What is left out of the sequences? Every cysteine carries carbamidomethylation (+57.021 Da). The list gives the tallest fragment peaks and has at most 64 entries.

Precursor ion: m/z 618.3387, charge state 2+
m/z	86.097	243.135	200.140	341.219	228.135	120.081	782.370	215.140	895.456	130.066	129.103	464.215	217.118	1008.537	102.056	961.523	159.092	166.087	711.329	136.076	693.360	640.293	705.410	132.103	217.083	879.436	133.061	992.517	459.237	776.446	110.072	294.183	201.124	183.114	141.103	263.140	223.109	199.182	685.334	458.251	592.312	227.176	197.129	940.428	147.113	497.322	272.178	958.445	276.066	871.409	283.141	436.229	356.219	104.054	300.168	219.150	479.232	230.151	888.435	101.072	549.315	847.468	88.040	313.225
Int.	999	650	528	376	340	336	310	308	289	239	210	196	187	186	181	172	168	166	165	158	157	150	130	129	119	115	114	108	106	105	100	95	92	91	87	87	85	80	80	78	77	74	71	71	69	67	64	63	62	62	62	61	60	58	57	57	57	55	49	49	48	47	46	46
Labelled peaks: 86.097 L/I immonium, 88.040 D immonium, 120.081 F immonium, 129.103 y1-H2O, 147.113 y1, 199.182 internal LL-CO, 200.140 a2, 227.176 internal LL, 228.135 b2, 294.183 y2, 313.225 a3, 341.219 b3, 640.293 y6, 711.329 y7, 782.370 y8, 895.456 y9, 1008.537 y10
Call: NLLLAAGSSDFK
Est. probability: 99%
PTMs: none; Formula: C55H90N14O18; Calculated mass: 1234.6558 Da; Bond coverage: 7 of 11; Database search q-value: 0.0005; From protein: Actin-related protein 2/3 complex subunit (NEMVEDRAFT_v1g236117, A7SZA7); Position in protein: 157-168; Species: Nematostella vectensis; Precursor neutral mass: 1234.663 Da; Peptide ends: one end was not made by the enzyme; Residues the ladder does not order: N1-L2, G7-D10

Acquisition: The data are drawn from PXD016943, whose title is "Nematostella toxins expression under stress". The sample was prepared from Nematostella vectensis. Sample details: material: whole polyps (3 females pooled); strain: North Carolina population; treatment: control (20 °C, normal conditions). The peptides come from proteins digested with trypsin. Instrument = Q Exactive; fragmentation = HCD.